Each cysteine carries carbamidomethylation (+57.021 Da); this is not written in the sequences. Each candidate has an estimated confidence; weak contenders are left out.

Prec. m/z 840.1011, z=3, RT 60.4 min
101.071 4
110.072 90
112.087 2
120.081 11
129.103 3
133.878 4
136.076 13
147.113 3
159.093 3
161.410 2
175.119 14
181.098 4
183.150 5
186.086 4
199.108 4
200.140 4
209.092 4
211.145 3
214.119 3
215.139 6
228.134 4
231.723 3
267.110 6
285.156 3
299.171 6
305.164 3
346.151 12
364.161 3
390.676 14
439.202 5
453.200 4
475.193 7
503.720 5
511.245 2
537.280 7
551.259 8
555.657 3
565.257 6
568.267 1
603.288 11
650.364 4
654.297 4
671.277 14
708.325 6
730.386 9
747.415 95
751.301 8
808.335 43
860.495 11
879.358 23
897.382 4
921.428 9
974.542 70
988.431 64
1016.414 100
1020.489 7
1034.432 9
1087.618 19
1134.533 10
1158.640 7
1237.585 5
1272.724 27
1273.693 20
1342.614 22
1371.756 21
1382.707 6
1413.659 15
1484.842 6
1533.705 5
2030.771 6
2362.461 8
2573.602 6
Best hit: EPHEFEAGHIVNAINIPLSQFR
Confidence in the match: almost certain, 99%
Close rivals: -
Modified residues: none | Theoretical neutral mass: 2517.2765 Da | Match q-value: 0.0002 | From protein: Coenzyme A disulfide reductase (TPE_2679, S6A585) | Location: 474-495 | Observed mass: 2517.281 Da
Annotated peaks: [(101.071, "Imm-Q"), (110.072, "Imm-H"), (112.087, "Imm-R-17"), (120.081, "Imm-F"), (175.119, "y1"), (183.150, "internal IP-28"), (186.086, "internal NA"), (199.108, "a2"), (200.140, "internal IN-28"), (209.092, "b2-18"), (211.145, "internal IP"), (214.119, "internal VN"), (228.134, "internal IN"), (267.110, "internal HE"), (285.156, "internal VNA"), (299.171, "internal NAI"), (305.164, "y2-17"), (346.151, "b3-18"), (364.161, "b3"), (475.193, "b4-18"), (537.280, "y4"), (565.257, "b10-18(2+)"), (650.364, "y5"), (730.386, "y6-17"), (747.415, "y6"), (751.301, "b6-18"), (860.495, "y7"), (879.358, "b8-18"), (897.382, "b8"), (974.542, "y8"), (1016.414, "b9-18"), (1034.432, "b9"), (1087.618, "y9"), (1272.724, "y11"), (1342.614, "b12-18"), (1371.756, "y12"), (1413.659, "b13-18"), (1484.842, "y13")]

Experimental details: Recorded for this sample: organism: Treponema pedis; material: cell pellet. The enzyme used for digestion was trypsin. Data were collected on Q Exactive.